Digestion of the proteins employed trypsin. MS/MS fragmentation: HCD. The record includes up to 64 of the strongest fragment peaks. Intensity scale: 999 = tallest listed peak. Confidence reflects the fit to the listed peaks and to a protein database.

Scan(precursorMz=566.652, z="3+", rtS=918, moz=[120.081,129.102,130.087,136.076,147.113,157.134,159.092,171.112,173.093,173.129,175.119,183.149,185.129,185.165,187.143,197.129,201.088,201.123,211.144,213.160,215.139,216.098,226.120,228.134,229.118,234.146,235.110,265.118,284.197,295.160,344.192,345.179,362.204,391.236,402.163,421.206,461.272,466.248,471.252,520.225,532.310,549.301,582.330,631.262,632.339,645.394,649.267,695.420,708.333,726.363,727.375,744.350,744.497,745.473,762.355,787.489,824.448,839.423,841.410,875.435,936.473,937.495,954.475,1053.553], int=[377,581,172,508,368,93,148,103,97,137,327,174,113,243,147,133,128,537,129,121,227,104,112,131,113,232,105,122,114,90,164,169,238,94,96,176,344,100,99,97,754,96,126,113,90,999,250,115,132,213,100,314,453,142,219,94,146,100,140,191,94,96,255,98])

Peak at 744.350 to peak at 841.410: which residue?
gap=97.060; residue=proline (P); residue mass=97.053

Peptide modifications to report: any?
No, none to report.

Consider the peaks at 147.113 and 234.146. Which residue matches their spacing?
The spacing comes out at 87.033. That corresponds to serine (S), residue mass 87.032.

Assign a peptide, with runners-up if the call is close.
ITQQGTDPLVLAVQSK 99%

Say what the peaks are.
y1 at 147.113; y2 at 234.146; y3 at 362.204; y4 at 461.272; y5 at 532.310; y6 at 645.394; b2 at 215.139; b4 at 471.252; b7 at 744.350; b8 at 841.410; b10 at 1053.553; y1-18 at 129.102; y1-17 at 130.087; y3-18 at 344.192; y3-17 at 345.179; y3-17^2 at 173.093; b2-18 at 197.129; b9-18 at 936.473; a2 at 187.143; internal-VLA at 284.197; internal-QGTD at 402.163

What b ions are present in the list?
b2, b4, b7, b8 and b10.